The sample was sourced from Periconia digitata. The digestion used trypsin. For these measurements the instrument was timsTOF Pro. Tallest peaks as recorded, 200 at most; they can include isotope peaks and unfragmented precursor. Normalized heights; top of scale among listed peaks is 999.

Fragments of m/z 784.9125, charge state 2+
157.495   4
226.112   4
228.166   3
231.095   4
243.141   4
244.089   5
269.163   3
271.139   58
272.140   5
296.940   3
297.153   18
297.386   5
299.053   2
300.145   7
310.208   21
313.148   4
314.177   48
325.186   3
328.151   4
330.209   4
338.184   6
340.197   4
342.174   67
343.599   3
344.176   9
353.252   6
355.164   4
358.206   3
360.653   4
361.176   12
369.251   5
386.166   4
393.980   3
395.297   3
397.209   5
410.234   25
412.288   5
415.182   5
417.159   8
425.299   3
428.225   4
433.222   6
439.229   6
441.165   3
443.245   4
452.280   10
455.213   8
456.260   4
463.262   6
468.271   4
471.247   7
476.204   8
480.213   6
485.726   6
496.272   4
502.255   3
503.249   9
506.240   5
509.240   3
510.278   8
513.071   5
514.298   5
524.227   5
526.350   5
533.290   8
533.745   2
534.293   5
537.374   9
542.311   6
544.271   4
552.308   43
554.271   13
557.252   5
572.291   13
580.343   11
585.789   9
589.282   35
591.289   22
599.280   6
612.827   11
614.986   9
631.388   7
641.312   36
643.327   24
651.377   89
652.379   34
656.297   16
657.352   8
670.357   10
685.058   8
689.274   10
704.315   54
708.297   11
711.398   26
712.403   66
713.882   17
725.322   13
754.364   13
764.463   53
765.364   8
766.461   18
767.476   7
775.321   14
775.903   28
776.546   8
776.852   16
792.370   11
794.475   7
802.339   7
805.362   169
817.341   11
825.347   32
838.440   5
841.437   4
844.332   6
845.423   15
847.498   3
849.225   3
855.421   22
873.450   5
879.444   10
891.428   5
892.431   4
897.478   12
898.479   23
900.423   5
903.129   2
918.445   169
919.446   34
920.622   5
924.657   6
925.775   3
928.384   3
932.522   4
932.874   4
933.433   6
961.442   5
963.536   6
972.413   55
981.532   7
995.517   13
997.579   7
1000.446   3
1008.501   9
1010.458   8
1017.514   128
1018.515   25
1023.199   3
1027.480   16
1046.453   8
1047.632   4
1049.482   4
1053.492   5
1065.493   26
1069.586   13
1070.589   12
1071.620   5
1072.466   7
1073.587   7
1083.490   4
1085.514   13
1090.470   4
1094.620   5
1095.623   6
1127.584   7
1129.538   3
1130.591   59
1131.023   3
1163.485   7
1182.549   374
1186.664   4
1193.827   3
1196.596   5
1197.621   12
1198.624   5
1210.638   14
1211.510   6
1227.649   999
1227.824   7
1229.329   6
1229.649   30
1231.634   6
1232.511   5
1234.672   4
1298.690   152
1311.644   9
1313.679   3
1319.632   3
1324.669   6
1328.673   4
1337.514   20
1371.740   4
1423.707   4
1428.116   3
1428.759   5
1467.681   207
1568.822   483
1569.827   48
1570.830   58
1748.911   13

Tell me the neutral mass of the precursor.
The value is 1567.810 Da, the product of (m/z − 1.00728) and 2.

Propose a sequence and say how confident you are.
AAGAAPLVITDIDEGR
Conf.: very strong, 99%

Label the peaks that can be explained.
361.176,y3 +EGR
476.204,y4 +D
589.282,y5 +I
704.315,y6 +D
805.362,y7 +T
918.445,y8 +I
1017.514,y9 +V
1130.591,y10 +L
1227.649,y11 +P
1298.690,y12 +A
713.882,y14++ +GA
271.139,b4
342.174,b5 +A
439.229,b6 +P
552.308,b7 +L
651.377,b8 +V
764.463,b9 +I
900.423,y8-H2O
847.498,b10-H2O
243.141,a4
314.177,a5
775.903,precursor-H2O++
1568.822,precursor
297.153,int. GAAP
310.208,int. PLV
415.182,int. IDEG
443.245,int. ITDI
272.140,b4 isotope
652.379,b8 isotope
919.446,y8 isotope
1018.515,y9 isotope
1569.827,precursor isotope
1570.830,precursor 2nd isotope

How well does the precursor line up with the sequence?
Expected m/z 784.9176; deviation -6.5 ppm.

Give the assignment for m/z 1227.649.
m/z 1227.649 is labelled y11, which refers to the last 11 residues (PLVITDIDEGR), charge 1+.